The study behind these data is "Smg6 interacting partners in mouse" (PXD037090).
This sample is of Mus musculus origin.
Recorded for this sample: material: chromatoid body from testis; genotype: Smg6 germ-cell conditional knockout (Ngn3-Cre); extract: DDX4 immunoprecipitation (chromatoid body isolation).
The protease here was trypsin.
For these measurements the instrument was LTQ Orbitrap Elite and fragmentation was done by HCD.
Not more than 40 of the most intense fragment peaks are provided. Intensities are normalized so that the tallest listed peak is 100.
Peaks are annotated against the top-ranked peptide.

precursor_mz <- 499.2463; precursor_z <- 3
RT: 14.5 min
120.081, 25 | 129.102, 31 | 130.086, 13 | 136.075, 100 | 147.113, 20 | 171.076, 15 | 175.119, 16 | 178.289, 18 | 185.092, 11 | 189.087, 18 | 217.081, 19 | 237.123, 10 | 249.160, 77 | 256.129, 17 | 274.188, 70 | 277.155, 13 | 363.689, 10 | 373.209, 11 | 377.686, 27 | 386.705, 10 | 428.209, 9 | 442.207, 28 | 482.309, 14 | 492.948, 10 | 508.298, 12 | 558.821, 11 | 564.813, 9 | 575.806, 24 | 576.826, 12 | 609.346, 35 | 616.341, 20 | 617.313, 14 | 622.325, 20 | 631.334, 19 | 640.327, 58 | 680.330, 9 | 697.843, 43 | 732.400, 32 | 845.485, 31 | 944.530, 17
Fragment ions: F immonium (120.081); y1-H2O (129.102); y1-NH3 (130.086); y1 (147.113); a2 (189.087); b2 (217.081); y9^2 (575.806); y10^2 (640.327); y11^2 (697.843)
Candidate: TDEAQIRC(+57.02)EFVK
Estimated confidence: 0.90
Other contenders: -
Modifications: carbamidomethylation on C8; Formula: C63H102N18O22S; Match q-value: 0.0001; Protein's organism: Mus musculus